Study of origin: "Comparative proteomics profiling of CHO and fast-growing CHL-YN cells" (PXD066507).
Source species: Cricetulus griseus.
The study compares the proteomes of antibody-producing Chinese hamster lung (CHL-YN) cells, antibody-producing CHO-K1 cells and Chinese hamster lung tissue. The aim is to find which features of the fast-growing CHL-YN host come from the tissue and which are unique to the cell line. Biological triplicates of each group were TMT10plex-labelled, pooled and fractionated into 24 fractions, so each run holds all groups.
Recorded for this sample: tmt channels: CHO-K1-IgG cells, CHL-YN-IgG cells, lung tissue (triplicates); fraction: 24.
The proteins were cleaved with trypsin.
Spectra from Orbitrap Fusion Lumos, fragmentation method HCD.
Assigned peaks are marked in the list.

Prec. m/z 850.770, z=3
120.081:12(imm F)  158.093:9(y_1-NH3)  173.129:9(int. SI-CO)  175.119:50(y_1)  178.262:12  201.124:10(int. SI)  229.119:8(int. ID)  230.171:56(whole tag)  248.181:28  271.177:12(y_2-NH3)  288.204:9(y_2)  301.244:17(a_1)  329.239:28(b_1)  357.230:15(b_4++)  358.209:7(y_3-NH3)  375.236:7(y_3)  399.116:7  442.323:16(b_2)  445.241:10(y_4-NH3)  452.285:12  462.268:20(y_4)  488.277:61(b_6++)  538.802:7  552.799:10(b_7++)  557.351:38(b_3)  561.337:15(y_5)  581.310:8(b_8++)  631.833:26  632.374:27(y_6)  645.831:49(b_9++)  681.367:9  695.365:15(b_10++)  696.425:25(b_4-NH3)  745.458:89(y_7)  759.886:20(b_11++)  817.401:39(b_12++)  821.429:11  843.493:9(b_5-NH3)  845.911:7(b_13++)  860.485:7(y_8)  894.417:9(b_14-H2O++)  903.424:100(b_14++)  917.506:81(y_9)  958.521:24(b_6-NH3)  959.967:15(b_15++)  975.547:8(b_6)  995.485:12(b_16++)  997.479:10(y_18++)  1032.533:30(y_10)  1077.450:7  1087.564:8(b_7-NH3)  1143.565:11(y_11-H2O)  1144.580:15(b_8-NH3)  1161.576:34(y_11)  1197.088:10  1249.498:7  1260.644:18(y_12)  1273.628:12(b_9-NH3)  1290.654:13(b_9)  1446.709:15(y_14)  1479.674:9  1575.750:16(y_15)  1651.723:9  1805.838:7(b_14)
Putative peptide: (tmt)-VIDRFDEGEVEDGDLAVSSIR
Est. probability: 0.99
Lower-ranked matches: -
Chemical formula: C106[13C]4H177N28[15N]O40 | Calculated mass: 2549.2812 Da | Share of listed intensity explained: 88% | Bonds covered: 19 of 20 | Taxon: Cricetulus griseus | Precursor neutral mass: 2549.288 Da